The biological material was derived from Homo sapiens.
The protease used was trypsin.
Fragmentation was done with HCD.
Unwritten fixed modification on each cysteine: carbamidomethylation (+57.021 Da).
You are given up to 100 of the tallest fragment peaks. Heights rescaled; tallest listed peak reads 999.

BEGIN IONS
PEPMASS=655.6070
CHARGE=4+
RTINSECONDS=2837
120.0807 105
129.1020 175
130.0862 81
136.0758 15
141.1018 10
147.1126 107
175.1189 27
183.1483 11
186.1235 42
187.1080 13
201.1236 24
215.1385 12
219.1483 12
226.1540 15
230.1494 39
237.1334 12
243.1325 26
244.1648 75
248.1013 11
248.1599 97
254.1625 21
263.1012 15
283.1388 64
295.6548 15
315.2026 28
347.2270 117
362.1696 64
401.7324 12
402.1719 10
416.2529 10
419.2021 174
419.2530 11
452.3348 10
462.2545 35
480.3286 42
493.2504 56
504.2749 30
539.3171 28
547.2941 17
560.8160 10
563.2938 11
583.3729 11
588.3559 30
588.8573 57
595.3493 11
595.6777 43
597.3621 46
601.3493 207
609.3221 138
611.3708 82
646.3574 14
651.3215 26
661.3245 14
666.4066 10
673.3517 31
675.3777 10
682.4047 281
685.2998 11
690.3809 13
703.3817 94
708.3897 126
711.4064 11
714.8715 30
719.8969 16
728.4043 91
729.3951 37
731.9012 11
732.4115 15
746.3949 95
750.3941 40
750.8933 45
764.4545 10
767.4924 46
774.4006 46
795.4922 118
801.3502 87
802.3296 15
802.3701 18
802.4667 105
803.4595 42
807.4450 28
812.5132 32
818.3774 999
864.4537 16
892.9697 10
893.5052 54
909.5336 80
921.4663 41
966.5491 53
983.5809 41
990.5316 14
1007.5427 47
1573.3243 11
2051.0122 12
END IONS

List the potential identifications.
RFDGVQDPRILMAINGKVFDVTK (prob. 99%)

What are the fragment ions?
- 147.11: y1
- 248.16: y2
- 347.23: y3
- 462.25: y4
- 609.32: y5
- 708.39: y6
- 893.51: y8
- 1007.54: y9
- 504.27: y9(2+)
- 560.82: y10(2+)
- 601.35: y16(3+)
- 419.20: b3
- 818.38: b7
- 714.87: b12(2+)
- 750.39: b13(2+)
- 129.10: y1-H2O
- 130.09: y1-NH3
- 230.15: y2-H2O
- 690.38: y6-H2O
- 990.53: y9-NH3
- 402.17: b3-NH3
- 801.35: b7-NH3
- 186.12: internal-GK
- 201.12: internal-VT
- 254.16: internal-PR
- 263.10: internal-FD
- 362.17: internal-VFD
- 480.33: internal-PRIL
- 611.37: internal-PRILM
- 682.40: internal-PRILMA
- 120.08: imm. F
- 750.89: b13(2+) 13C